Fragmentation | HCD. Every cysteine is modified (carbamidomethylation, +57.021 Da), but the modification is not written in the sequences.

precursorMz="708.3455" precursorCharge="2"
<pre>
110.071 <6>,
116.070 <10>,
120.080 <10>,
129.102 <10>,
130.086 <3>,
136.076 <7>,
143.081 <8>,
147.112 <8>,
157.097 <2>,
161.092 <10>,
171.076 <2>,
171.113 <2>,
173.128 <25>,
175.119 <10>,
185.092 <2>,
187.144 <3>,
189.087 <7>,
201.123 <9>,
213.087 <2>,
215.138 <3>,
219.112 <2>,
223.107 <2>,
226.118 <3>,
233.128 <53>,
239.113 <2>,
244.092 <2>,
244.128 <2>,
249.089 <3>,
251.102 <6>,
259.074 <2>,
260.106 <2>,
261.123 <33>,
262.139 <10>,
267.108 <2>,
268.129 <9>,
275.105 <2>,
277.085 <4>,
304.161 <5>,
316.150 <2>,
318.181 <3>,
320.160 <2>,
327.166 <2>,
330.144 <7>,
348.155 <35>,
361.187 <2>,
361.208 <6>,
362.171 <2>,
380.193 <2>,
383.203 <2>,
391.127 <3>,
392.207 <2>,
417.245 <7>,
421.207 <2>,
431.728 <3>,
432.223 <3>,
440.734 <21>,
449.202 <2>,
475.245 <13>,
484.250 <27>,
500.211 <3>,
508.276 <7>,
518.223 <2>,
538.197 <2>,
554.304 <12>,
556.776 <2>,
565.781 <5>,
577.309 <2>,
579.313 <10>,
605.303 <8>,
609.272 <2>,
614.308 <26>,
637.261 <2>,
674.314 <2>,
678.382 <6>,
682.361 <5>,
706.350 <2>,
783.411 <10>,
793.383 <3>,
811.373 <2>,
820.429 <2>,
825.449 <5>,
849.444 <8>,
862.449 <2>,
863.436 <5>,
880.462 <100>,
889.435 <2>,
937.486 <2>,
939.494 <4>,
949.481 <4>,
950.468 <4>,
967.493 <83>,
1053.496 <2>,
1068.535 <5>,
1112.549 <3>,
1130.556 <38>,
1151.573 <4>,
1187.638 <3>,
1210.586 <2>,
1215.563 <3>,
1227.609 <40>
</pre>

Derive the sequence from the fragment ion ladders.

The precursor appears at m/z 708.3455 with charge 2+; its neutral mass is 1414.676 Da.

y series, read from the C-terminus, starting from water plus a proton (19.018):
y1 175.119: +156.101 = R
y2 304.161: +129.042 = E
y3 417.245: +113.084 = L/I
y4 554.304: +137.059 = H
y5 682.361: +128.057 = Q
y6 783.411: +101.050 = T
y7 880.462: +97.051 = P
y8 967.493: +87.031 = S
y9 1130.556: +163.063 = Y
y10 1227.609: +97.053 = P
Gap between the last y ion and the whole peptide (MH+): 188.07 = tentatively G + M, or S + T, order unknown

Series: b; read from: N-terminus; start: a proton (1.007):
b2 189.087: +188.080 = tentatively G + M, or S + T, order unknown
b4 449.202: +260.115 = tentatively L/I + M(+15.99), or P + Y, order unknown

Reading, N- to C-terminus: (188.080 Da)PYSPTQHLER (unresolved stretches are given as masses). Mass does not tell L from I, so L stands for either.

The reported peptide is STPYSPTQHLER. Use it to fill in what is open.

ST accounts for the 188.080 gap (calc. 188.080).
Calculated mass 1414.684 Da; observed 1414.676 Da.

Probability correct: 0.99
Peak assignments:
110.071	immonium H
136.076	immonium Y
157.097	internal-SP-CO
161.092	a2
171.076	b2-H2O
175.119	y1
185.092	internal-SP
189.087	b2
223.107	internal-YS-CO
233.128	internal-PY-CO
251.102	internal-YS
261.123	internal-PY
268.129	b3-H2O
304.161	y2
327.166	internal-PTQ
330.144	internal-PYS-H2O
348.155	internal-PYS
362.171	internal-TPY
380.193	internal-HLE
383.203	y6-H2O(2+)
392.207	y6(2+)
417.245	y3
421.207	a4
431.728	y7-H2O(2+)
432.223	y7-NH3(2+)
440.734	y7(2+)
449.202	b4
475.245	y8-H2O(2+)
484.250	y8(2+)
518.223	b5-H2O
554.304	y4
556.776	b10(2+)
565.781	y9(2+)
577.309	internal-PTQHL
605.303	y10-H2O(2+)
614.308	y10(2+)
674.314	internal-PYSPTQ
682.361	y5
706.350	internal-PTQHLE
783.411	y6
862.449	y7-H2O
863.436	y7-NH3
880.462	y7
949.481	y8-H2O
950.468	y8-NH3
967.493	y8
1130.556	y9
1210.586	y10-NH3
1227.609	y10